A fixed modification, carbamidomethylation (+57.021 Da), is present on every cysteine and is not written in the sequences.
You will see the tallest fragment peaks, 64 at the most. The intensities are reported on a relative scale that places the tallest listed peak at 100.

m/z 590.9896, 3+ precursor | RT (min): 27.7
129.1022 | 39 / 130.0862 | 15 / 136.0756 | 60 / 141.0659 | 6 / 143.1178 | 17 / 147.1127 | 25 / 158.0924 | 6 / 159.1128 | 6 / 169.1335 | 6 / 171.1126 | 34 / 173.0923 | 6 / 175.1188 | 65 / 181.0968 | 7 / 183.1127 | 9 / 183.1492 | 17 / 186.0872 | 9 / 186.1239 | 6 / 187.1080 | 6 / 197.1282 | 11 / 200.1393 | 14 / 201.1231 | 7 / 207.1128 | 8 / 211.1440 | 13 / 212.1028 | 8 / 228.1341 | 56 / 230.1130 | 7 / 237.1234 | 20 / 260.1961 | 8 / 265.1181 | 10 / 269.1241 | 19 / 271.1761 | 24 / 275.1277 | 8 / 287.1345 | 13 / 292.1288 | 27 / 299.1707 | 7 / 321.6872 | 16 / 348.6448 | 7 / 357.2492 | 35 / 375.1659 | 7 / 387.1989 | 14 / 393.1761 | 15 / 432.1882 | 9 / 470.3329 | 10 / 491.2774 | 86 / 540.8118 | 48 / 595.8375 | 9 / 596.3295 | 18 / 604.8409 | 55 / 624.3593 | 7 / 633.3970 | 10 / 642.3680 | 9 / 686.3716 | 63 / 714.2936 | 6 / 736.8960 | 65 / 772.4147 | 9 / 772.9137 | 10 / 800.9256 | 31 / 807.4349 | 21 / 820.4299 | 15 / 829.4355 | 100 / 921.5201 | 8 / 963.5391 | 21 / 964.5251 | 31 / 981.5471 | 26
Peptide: IGGATYQVPIEVRPDR
ID confidence: almost certain
PTMs: none
Molecular formula: C78H127N23O24
Monoisotopic mass: 1769.9424 Da
Mass error: +2.6 ppm
Explained intensity: 80%
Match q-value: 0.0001
Source protein: Small ribosomal subunit protein uS7 (rpsG, C7GG89)
Neutral mass: 1769.947 Da
Residues the ladder does not order: P9-E11, V12-R13, P14-D15
Fragment ions:
129.1022 | 39 [unassigned] / 130.0862 | 15 [unassigned] / 136.0756 | 60 [immonium Y] / 141.0659 | 6 [unassigned] / 143.1178 | 17 [a(2)] / 147.1127 | 25 [unassigned] / 158.0924 | 6 [y(1)-NH3] / 159.1128 | 6 [unassigned] / 169.1335 | 6 [internal VP-CO] / 171.1126 | 34 [b(2)] / 173.0923 | 6 [internal AT] / 175.1188 | 65 [y(1)] / 181.0968 | 7 [unassigned] / 183.1127 | 9 [unassigned] / 183.1492 | 17 [internal PI-CO] / 186.0872 | 9 [internal GGA] / 186.1239 | 6 [unassigned] / 187.1080 | 6 [unassigned] / 197.1282 | 11 [internal VP] / 200.1393 | 14 [a(3)] / 201.1231 | 7 [unassigned] / 207.1128 | 8 [unassigned] / 211.1440 | 13 [internal PI] / 212.1028 | 8 [internal GAT-H2O] / 228.1341 | 56 [b(3)] / 230.1130 | 7 [internal GAT] / 237.1234 | 20 [internal TY-CO] / 260.1961 | 8 [unassigned] / 265.1181 | 10 [internal TY] / 269.1241 | 19 [unassigned] / 271.1761 | 24 [a(4)] / 275.1277 | 8 [unassigned] / 287.1345 | 13 [internal GGAT] / 292.1288 | 27 [internal YQ] / 299.1707 | 7 [b(4)] / 321.6872 | 16 [y(5)²⁺] / 348.6448 | 7 [unassigned] / 357.2492 | 35 [unassigned] / 375.1659 | 7 [internal TYQ-H2O] / 387.1989 | 14 [y(3)] / 393.1761 | 15 [internal TYQ] / 432.1882 | 9 [unassigned] / 470.3329 | 10 [unassigned] / 491.2774 | 86 [y(8)²⁺] / 540.8118 | 48 [y(9)²⁺] / 595.8375 | 9 [y(10)-H2O²⁺] / 596.3295 | 18 [y(10)-NH3²⁺] / 604.8409 | 55 [y(10)²⁺] / 624.3593 | 7 [y(5)-H2O] / 633.3970 | 10 [unassigned] / 642.3680 | 9 [y(5)] / 686.3716 | 63 [y(11)²⁺] / 714.2936 | 6 [unassigned] / 736.8960 | 65 [y(12)²⁺] / 772.4147 | 9 [y(13)²⁺] / 772.9137 | 10 [y(13)²⁺ isotope] / 800.9256 | 31 [y(14)²⁺] / 807.4349 | 21 [unassigned] / 820.4299 | 15 [y(15)-H2O²⁺] / 829.4355 | 100 [y(15)²⁺] / 921.5201 | 8 [unassigned] / 963.5391 | 21 [y(8)-H2O] / 964.5251 | 31 [y(8)-NH3] / 981.5471 | 26 [y(8)]

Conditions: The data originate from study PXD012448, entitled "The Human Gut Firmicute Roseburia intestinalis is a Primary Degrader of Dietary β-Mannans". The analysed material came from Roseburia intestinalis L1-82. The study asks how the gut Firmicute Roseburia intestinalis degrades dietary β-mannans. Cultures grown on YCFA with glucose or acetylated galactoglucomannan (AcGGM) as sole carbon source were compared by label-free proteomics of gel-fractionated proteins. The sample: strain: L1-82; genome: PRJNA30005; medium: YCFA with 0.5% glucose; time: mid-exponential phase. Digestion was done with trypsin. These are HCD spectra acquired on Q Exactive.